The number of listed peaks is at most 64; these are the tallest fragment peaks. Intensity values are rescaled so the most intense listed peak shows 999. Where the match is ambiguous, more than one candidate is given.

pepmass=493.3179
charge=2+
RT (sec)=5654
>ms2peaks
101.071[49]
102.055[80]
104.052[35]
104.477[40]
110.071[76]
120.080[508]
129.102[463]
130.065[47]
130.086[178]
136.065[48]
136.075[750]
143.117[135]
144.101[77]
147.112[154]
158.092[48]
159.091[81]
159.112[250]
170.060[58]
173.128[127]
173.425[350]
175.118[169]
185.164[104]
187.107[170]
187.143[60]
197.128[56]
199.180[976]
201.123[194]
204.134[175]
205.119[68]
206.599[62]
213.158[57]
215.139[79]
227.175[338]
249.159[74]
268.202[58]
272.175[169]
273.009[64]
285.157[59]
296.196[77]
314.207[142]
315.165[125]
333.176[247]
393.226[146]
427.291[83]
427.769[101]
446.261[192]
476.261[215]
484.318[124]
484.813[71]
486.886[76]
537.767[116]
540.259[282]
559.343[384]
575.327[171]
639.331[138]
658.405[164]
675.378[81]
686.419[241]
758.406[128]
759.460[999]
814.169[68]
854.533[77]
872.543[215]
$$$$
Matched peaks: 147.112 is y(1), 204.134 is y(2), 333.176 is y(3), 446.261 is y(4), 559.343 is y(5), 759.460 is y(7), 872.543 is y(8), 227.175 is b(2), 427.291 is b(4), 129.102 is y(1)-H2O, 130.086 is y(1)-NH3, 187.107 is y(2)-NH3, 315.165 is y(3)-H2O, 854.533 is y(8)-H2O, 427.769 is y(8)-H2O^2, 199.180 is a(2), 173.128 is internal-TV-CO, 185.164 is internal-VL-CO, 187.143 is internal-LT-CO, 197.128 is internal-LT-H2O, 201.123 is internal-TV, 213.158 is internal-VL, 215.139 is internal-LT, 296.196 is internal-LTV-H2O, 314.207 is internal-LTV, 102.055 is immonium E
Proposed peptide: ILTVLIEGK
Conf.: high, 99%
PTMs: none; Intensity explained: 52%; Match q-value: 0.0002; Protein's organism: Enterocloster hominis; Observed mass: 984.621 Da

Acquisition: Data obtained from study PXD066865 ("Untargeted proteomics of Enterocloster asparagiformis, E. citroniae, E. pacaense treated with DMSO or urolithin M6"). The proteins were cleaved with trypsin. Spectra from Orbitrap Fusion.